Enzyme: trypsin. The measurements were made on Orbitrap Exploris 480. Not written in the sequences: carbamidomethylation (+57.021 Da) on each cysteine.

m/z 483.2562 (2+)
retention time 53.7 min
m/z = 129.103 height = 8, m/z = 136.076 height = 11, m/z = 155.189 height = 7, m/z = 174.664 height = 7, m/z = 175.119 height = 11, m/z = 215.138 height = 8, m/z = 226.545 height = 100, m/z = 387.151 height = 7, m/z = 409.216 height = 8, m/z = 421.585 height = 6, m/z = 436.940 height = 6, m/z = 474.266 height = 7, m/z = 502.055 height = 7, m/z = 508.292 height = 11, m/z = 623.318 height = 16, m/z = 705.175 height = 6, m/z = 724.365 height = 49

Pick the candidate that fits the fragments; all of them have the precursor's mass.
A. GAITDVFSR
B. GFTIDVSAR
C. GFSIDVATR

Result: A, GAITDVFSR.

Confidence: very high, 99%
Fragment assignments:
m/z 175.119: y1
m/z 409.216: y3
m/z 508.292: y4
m/z 623.318: y5
m/z 724.365: y6